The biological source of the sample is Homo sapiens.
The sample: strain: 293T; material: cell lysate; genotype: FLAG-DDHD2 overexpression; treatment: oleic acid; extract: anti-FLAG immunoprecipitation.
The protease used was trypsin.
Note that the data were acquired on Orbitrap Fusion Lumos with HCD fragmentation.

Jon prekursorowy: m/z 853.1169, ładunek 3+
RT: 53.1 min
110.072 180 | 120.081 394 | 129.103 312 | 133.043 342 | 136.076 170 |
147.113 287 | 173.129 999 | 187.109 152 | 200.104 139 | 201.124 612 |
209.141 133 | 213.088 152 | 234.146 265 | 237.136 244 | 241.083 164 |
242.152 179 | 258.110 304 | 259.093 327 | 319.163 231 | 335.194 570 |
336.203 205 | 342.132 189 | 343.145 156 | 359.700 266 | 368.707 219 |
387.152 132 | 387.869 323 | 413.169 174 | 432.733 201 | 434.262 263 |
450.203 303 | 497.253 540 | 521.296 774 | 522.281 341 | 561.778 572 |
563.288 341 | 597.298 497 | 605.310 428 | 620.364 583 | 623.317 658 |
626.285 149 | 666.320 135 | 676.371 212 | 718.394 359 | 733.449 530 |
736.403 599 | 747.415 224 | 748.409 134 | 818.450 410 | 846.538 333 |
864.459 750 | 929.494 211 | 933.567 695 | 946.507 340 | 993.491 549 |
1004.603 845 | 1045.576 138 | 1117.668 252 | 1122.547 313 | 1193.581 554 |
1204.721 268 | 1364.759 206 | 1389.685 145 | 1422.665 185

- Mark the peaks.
  y1+ +K 147.113
y2+ +S 234.146
y3+ +T 335.194
y4+ +V 434.262
y5+ +S 521.296
y6+ +V 620.364
y7+ +L 733.449
y8+ +L 846.538
y9+ +S 933.567
y10+ +A 1004.603
y12+ +SL 1204.721
y13+ +C(cam) 1364.759
y14++ +A 718.394
b2+ +HV 237.136
b3+ +V 336.203
b6+ +DAT 623.317
b7+ +L 736.403
b7++ 368.707
b8+ +Q 864.459
b8++ 432.733
b9++ +E 497.253
b10+ +E 1122.547
b10++ 561.778
b11+ +A 1193.581
b11++ 597.298
y1-H2O+ 129.103
b6-H2O+ 605.310
b7-H2O++ 359.700
a2+ 209.141
int(SL-CO) 173.129
int(VS) 187.109
int(SL) 201.124
int(EE-H2O) 241.083
int(LQ) 242.152
int(QE) 258.110
int(EE) 259.093
int(QEE) 387.152
immonium H 110.072
immonium C(cam) 133.043

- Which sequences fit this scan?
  {"HVVDATLQEEAC(cam)SLASLLVSVTSK": "very high, 99%"}

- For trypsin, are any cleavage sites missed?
  Zero missed sites.

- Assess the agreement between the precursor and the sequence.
  The error is +7.2 ppm, given a calculated m/z of 853.1108.